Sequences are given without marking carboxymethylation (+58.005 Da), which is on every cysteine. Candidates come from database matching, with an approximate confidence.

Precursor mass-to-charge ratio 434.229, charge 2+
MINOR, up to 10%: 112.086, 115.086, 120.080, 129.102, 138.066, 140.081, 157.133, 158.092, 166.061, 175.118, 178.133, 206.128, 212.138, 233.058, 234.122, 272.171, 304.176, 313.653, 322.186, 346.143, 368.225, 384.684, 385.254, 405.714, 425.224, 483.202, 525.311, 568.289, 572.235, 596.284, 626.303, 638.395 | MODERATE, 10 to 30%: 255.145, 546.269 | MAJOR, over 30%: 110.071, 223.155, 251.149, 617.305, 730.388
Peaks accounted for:
110.071 Imm-H
112.086 Imm-R-17
158.092 y1-17
175.118 y1
223.155 a2
233.058 int(AC)
251.149 b2
255.145 y2-17
272.171 y2
304.176 b3-18
322.186 b3
346.143 int(LAC)
368.225 y3-17
385.254 y3
425.224 p-18^2
483.202 b4
546.269 y4
568.289 a5
596.284 b5
617.305 y5
730.388 y6
Hits:
- HLACLPR, firm
Explained intensity: 91% | Bond coverage: 6 of 6 | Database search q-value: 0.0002 | Organism: Homo sapiens | Precursor neutral mass: 866.443 Da

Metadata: Sample organism: Homo sapiens. The enzyme used for digestion was trypsin. The experiment used Orbitrap Fusion as its mass spectrometer.